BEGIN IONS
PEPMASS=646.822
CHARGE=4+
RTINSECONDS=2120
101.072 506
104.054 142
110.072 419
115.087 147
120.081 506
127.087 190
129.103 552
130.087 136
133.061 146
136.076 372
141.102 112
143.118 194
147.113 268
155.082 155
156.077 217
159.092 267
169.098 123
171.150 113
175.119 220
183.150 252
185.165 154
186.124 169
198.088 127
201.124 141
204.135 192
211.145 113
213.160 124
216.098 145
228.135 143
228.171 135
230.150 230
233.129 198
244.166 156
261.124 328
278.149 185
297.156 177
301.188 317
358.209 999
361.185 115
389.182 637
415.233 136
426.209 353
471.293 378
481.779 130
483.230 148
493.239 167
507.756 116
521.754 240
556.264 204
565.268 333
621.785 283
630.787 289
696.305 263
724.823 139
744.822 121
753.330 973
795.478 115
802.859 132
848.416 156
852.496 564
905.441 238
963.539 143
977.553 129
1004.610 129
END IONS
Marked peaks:
147.113,y1 +K
204.135,y2 +G
301.188,y3 +P
358.209,y4 +G
471.293,y5 +I
795.478,y9
852.496,y10 +G
426.209,b4
848.416,b7 +WHV
521.754,b8(2+) +H[+57.0215]
565.268,b9(2+) +S
630.787,b10(2+) +M
696.305,b11(2+) +M
753.330,b12(2+) +N
802.859,b13(2+) +V
129.103,y1-H2O
130.087,y1-NH3
186.124,y2-H2O
556.264,b9-H2O(2+)
621.785,b10-H2O(2+)
744.822,b12-NH3(2+)
127.087,int. PG-CO
155.082,int. PG
183.150,int. PI-CO
211.145,int. PI
228.135,int. VQ
101.072,imm. Q
104.054,imm. M
110.072,imm. H
159.092,imm. W
Interpretation: RPGDWHVH[+57.0215]SMMNVQGGGPIIGPGK (prob. 0.30) / RPGDWH[+57.0215]VHSMMNVQGGGPIIGPGK (prob. 0.25) / [+57.0215]-RPGDWHVHSMMNVQGGGPIIGPGK (prob. 0.05)
Too few site-determining ions to place the modification firmly.
Precursor neutral mass: 2583.259 Da

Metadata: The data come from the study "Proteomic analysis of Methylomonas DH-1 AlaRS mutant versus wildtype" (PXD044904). The sample comes from Methylomonas sp. Recorded for this sample: strain: DH-1; material: cells; medium: nitrate mineral salts medium with 20% methane. The protease here was trypsin. Instrument and fragmentation method: Q Exactive Plus, HCD.